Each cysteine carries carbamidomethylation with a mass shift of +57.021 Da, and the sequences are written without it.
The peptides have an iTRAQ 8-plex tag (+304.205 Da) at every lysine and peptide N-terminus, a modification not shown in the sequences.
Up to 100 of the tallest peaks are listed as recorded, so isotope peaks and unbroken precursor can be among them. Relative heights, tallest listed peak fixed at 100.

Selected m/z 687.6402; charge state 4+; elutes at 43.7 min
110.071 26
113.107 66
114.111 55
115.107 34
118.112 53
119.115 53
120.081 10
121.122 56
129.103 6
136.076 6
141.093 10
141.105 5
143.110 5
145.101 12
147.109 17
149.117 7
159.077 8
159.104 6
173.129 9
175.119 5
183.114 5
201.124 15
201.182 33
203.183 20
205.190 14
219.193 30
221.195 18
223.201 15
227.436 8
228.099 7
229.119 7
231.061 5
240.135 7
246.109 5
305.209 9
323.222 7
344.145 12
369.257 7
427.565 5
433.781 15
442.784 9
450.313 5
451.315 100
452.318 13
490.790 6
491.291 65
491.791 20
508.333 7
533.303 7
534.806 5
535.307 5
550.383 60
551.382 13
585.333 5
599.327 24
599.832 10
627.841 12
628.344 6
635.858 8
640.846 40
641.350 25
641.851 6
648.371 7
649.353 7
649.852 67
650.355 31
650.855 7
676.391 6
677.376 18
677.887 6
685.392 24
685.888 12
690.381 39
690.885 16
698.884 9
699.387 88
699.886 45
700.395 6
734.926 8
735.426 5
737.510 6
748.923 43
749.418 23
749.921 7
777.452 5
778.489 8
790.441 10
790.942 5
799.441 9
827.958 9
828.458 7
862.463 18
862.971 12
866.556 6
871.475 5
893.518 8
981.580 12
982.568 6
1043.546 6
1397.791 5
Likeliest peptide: KEN(deam)SETVVTGSLDDLVK (very high)
Calculated mass: 2746.5368 Da; Precursor mass error: -1.9 ppm; Backbone bonds with an ion: 15 of 16; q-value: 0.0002
Matched peaks: 451.315 = y1, 550.383 = y2, 778.489 = y4, 893.518 = y5, 737.510 = b1, 369.257 = b1²⁺, 866.556 = b2, 433.781 = b2²⁺, 981.580 = b3, 491.291 = b3²⁺, 534.806 = b4²⁺, 599.327 = b5²⁺, 649.852 = b6²⁺, 699.387 = b7²⁺, 748.923 = b8²⁺, 799.441 = b9²⁺, 827.958 = b10²⁺, 871.475 = b11²⁺, 640.846 = b6-H2O²⁺, 690.381 = b7-H2O²⁺, 790.441 = b9-H2O²⁺, 862.463 = b11-H2O²⁺, 159.077 = internal-TG, 173.129 = internal-TV-CO, 183.114 = internal-TV-H2O, 201.124 = internal-TV, 228.099 = internal-TGS-H2O, 229.119 = internal-LD, 231.061 = internal-DD, 246.109 = internal-TGS, 344.145 = internal-LDD, 305.209 = cleaved tag, 113.107 = tag reporter, 114.111 = tag reporter, 115.107 = tag reporter, 118.112 = tag reporter, 119.115 = tag reporter, 121.122 = tag reporter, 452.318 = y1 isotope, 491.791 = b3²⁺ isotope, 535.307 = b4²⁺ isotope, 551.382 = y2 isotope, 599.832 = b5²⁺ isotope, 641.350 = b6-H2O²⁺ isotope, 641.851 = b6-H2O²⁺ 2nd isotope, 650.355 = b6²⁺ isotope, 650.855 = b6²⁺ 2nd isotope, 690.885 = b7-H2O²⁺ isotope, 699.886 = b7²⁺ isotope, 790.942 = b9-H2O²⁺ isotope, 828.458 = b10²⁺ isotope, 862.971 = b11-H2O²⁺ isotope

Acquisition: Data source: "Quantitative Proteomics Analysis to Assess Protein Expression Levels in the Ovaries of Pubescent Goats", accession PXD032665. Source species: Capra hircus. Sample conditions: strain: Anhui white goat; material: ovary; itraq mix: prepubertal and pubertal ovaries. The peptides result from digestion with trypsin. Instrument | Q Exactive HF.